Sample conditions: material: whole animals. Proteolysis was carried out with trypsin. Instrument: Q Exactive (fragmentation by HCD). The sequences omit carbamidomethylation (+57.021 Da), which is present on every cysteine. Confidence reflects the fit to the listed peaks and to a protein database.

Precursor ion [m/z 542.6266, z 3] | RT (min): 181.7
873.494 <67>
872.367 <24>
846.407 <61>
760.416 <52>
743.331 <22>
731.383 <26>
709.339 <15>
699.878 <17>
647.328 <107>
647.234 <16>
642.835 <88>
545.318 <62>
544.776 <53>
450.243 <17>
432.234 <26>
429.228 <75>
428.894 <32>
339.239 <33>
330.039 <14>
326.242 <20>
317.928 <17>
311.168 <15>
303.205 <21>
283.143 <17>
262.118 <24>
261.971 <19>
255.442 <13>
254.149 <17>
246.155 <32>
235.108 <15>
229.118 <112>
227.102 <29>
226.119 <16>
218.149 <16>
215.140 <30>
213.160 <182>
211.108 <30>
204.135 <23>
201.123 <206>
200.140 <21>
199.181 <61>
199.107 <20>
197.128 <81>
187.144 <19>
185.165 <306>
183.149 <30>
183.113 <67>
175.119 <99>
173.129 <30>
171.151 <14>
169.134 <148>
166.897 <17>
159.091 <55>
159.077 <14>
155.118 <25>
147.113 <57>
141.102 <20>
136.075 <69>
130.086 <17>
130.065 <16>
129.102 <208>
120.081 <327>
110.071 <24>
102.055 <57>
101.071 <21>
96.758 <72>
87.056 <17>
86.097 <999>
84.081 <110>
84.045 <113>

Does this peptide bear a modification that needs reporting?
No reportable modification.

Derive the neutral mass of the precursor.
It is 1624.858 Da, since (m/z − 1.00728) × 3 gives that value.

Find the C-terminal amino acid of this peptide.
Arginine, written R.

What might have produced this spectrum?
EVLPVNKDGELWAR (firm)

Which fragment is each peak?
84.05 immonium E-H2O
84.08 immonium K-NH3
86.10 immonium L/I
87.06 immonium N
102.06 a(1)
159.09 immonium W
175.12 y(1)
201.12 a(2)
211.11 b(2)-H2O
229.12 b(2)
246.16 y(2)
311.17 internal-PVN
428.89 y(11)^3
432.23 y(3)
544.78 y(9)^2
545.32 y(4)
642.84 y(11)^2
731.38 y(6)
846.41 y(7)